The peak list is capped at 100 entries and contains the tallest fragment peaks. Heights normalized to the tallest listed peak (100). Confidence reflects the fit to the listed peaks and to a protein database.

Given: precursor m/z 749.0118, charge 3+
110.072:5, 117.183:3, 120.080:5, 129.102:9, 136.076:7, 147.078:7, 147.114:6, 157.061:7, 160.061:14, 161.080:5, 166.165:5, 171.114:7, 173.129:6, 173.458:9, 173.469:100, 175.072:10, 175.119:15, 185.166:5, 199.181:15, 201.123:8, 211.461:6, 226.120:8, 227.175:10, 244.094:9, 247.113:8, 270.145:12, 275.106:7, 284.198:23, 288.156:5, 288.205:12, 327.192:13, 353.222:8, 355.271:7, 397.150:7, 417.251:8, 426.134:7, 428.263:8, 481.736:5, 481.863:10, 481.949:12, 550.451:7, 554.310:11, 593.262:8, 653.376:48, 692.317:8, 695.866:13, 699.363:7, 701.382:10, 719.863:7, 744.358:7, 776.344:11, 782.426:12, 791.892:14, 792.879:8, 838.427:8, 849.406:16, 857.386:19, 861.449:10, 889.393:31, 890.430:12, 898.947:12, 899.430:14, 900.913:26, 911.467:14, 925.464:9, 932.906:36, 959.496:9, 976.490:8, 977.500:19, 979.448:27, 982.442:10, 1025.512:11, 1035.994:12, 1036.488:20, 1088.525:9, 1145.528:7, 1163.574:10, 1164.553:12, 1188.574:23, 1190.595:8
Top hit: SSLC[+58.0055]VN[+0.9840]GSHIYNEEPQGPVR, probability 0.99
Calculated monoisotopic mass: 2244.0117 Da; Precursor mass error: +0.8 ppm; Intensity explained: 32%; Backbone bonds with an ion: 13 of 19; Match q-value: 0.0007; From protein: Rab11 family-interacting protein 5 (RAB11FIP5, Q9BXF6); Measured neutral mass: 2244.014 Da
Ions assigned: {"110.072": "H immonium", "136.076": "Y immonium", "147.078": "a2", "157.061": "b2-H2O", "175.072": "b2", "175.119": "y1", "270.145": "b3-H2O", "288.156": "b3", "327.192": "y6^2", "397.150": "int N[+0.9840]GSH", "428.263": "y4", "653.376": "y6", "719.863": "y12^2", "782.426": "y7", "791.892": "y14^2", "849.406": "y15^2", "890.430": "y16-NH3^2", "898.947": "y16^2", "911.467": "y8", "979.448": "y17^2", "1025.512": "y9", "1035.994": "y18^2", "1036.488": "y18^2 iso1", "1188.574": "y10"}

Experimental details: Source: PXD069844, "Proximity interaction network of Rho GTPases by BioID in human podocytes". Organism of origin: Homo sapiens. The sample: material: immortalized podocytes, streptavidin pulldown; treatment: BioID bait Cdc42; genotype: wild type. Digest: trypsin. The mass spectrometer was Orbitrap Fusion.